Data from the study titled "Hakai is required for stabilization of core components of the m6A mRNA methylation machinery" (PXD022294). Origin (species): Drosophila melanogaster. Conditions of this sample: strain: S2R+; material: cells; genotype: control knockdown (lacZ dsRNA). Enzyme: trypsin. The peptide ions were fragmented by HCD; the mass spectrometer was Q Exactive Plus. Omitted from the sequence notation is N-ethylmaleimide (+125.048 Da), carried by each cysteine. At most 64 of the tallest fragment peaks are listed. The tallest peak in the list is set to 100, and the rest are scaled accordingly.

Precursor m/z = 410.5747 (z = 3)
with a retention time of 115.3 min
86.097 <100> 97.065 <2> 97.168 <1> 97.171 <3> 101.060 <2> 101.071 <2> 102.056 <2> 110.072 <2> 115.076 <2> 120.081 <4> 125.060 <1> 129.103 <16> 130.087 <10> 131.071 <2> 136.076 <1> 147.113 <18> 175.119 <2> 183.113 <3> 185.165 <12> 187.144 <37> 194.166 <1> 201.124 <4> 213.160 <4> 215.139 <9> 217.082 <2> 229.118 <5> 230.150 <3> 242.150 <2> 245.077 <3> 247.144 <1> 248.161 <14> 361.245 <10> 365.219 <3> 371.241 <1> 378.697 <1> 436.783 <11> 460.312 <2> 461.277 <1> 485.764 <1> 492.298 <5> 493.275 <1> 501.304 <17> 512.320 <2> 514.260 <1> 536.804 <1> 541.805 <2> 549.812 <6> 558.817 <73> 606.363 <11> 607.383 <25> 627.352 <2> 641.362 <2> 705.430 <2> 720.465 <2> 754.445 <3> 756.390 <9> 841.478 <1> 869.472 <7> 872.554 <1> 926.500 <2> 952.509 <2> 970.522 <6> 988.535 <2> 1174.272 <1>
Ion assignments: Imm-L/I 86.097 | y(9) 2+ 558.817 | int. LT-CO 187.144 | y(1) 147.113 | y(8) 2+ 501.304 | y(1)-H2O 129.103 | y(2) 248.161 | y(7) 2+ 436.783 | y(1)-NH3 130.087 | y(3) 361.245 | int. LT 215.139 | b(7) 869.472 | y(9)-H2O 2+ 549.812 | y(8)-H2O 2+ 492.298 | b(2) 229.118 | a(2) 201.124 | int. DE 245.077 | y(2)-H2O 230.150 | int. DE-CO 217.082 | int. ELRI 512.320 | b(5) 627.352 | Imm-E 102.056 | a(7) 841.478 | y(7) 872.554 | int. DELR 514.260
Peptide: IDELRIELTK, 98%
Chemical formula: C54H96N14O18 | Precursor mass error: -0.4 ppm | Measured neutral mass: 1228.702 Da